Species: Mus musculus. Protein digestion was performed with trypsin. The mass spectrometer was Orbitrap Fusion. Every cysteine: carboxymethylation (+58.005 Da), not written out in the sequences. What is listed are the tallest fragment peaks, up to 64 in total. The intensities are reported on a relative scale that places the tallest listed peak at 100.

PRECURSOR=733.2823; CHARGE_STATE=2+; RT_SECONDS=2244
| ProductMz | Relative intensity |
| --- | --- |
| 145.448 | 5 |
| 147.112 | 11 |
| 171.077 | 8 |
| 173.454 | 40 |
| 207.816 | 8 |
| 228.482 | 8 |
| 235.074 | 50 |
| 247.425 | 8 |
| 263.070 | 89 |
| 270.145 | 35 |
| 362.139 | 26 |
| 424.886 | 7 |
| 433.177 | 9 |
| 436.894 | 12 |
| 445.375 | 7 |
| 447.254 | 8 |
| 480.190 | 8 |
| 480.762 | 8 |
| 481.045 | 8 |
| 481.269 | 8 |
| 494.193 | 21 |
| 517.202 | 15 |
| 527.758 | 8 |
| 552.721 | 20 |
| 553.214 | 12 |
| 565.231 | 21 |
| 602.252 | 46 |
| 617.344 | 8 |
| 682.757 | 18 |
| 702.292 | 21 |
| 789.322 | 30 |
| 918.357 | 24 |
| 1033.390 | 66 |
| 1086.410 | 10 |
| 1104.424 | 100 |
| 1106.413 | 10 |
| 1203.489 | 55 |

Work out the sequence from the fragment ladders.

Precursor at m/z 733.2823 and 2+, hence neutral mass 1464.550 Da.

y ladder, starting at 19.018 for water plus a proton, read from the C-terminus:
y1 147.112: +128.094 = K
y ion 494.193: +347.081 = possibly C(+58.01) + W
y ion 565.231: +71.038 = A
y ion 702.292: +137.061 = H
y ion 789.322: +87.030 = S
y ion 918.357: +129.035 = E
y ion 1033.390: +115.033 = D
y ion 1104.424: +71.034 = A
y ion 1203.489: +99.065 = V
Remaining mass between the last y ion and MH+: 262.07 = possibly C(+58.01) + T, or D + M(+15.99), or M + M

From the N-terminus, the b series, with one proton (1.007) as its origin:
b2 263.070: +262.063 = possibly C(+58.01) + T, or D + M(+15.99), or M + M
b3 362.139: +99.069 = V
b4 433.177: +71.038 = A

Putting the steps together: {262.063}VADESHA{347.081}K. This is not a full sequence.

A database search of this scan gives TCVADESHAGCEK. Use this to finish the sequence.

262.063: TC[Carboxymethyl], 262.062 by calculation
347.081: GC[Carboxymethyl]E, 347.079 by calculation
Calculated mass 1464.550 Da; observed 1464.550 Da.

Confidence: 0.99
Assignments: 1104.424 (y10); 263.070 (b2); 1033.390 (y9); 1203.489 (y11); 235.074 (a2); 602.252 (y11²⁺); 789.322 (y7); 362.139 (b3); 918.357 (y8); 565.231 (y5); 702.292 (y6); 494.193 (y4); 552.721 (y10²⁺); 682.757 (y12²⁺); 517.202 (y9²⁺); 147.112 (y1); 1086.410 (y10-H2O); 433.177 (b4)